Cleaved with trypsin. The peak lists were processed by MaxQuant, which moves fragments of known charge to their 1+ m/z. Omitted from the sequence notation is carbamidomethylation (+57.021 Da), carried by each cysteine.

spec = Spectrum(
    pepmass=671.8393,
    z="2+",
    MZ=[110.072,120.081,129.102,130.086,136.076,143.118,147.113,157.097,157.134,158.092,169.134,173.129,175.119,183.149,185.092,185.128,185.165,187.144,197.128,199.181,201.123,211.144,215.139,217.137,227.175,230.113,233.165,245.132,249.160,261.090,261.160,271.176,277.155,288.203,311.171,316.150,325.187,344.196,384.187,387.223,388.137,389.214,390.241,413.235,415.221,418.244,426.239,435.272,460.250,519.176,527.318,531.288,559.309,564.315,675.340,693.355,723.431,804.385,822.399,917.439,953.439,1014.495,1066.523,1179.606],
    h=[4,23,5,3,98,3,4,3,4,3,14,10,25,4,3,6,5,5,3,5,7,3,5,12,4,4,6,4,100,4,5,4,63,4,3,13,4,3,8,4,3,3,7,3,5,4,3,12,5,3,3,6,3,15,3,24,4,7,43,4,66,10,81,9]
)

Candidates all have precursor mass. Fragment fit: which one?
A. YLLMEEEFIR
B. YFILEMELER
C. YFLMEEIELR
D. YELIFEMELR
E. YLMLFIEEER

A, i.e. YLLMEEEFIR.

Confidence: very strong, 99%
Fragment ions:
immonium F: 120.08
immonium Y: 136.08
y1-NH3: 158.09
y1: 175.12
int LL-CO: 199.18
int LM-CO: 217.14
int LL: 227.18
int FI-CO: 233.17
int LM: 245.13
a2: 249.16
int ME: 261.09
int FI: 261.16
y2-NH3: 271.18
b2: 277.16
y2: 288.20
int EEE: 388.14
b3: 390.24
y3-NH3: 418.24
y3: 435.27
int MEEE: 519.18
y4: 564.32
y5-H2O: 675.34
y5: 693.36
y6-H2O: 804.39
y6: 822.40
y7: 953.44
y8: 1066.52
y9: 1179.61